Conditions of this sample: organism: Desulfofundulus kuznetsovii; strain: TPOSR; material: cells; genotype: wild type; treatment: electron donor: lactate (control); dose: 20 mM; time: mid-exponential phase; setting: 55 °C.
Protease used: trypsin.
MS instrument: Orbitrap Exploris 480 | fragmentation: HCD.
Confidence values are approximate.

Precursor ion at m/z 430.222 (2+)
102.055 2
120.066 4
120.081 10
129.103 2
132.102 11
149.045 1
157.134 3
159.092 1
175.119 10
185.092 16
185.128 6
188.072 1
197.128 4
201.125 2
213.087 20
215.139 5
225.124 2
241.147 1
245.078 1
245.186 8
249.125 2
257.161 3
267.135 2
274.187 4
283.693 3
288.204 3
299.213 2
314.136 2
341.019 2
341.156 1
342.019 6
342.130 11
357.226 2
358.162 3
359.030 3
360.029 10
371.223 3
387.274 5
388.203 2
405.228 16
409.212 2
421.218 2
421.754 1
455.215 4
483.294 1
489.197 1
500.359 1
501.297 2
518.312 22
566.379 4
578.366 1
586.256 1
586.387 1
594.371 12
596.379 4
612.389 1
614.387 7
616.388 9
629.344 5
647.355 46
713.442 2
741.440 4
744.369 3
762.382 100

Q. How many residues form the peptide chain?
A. Peptide length = 7 residues.

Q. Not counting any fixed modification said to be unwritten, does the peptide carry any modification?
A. No modification to report.

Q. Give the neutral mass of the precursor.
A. 858.429 Da [(m/z − 1.00728) × 2].

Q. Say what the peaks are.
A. 102.055 is E immonium, 175.119 is y1+, 185.092 is a2+, 213.087 is b2+, 245.078 is internal-DE, 257.161 is y2-NH3+, 274.187 is y2+, 314.136 is a3+, 342.130 is b3+, 358.162 is internal-DEL, 388.203 is y3-NH3+, 405.228 is y3+, 421.218 is precursor-H2O++, 455.215 is b4+, 518.312 is y4+, 586.256 is b5+, 629.344 is y5-H2O+, 647.355 is y5+, 744.369 is y6-H2O+, 762.382 is y6+

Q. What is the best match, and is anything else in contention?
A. PDELMVR, 0.99

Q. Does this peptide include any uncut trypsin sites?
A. The peptide contains none.

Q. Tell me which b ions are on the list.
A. b2, b3, b4 and b5.

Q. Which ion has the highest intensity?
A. At m/z 762.382: y6+, corresponding to the last 6 residues (DELMVR), charge 1+.

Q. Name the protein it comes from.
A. Tyrosine--tRNA ligase (tyrS, A0A1M5BXM4, Desulfofundulus australicus), residues 256 to 262 (other genes whose proteins hold it: 1).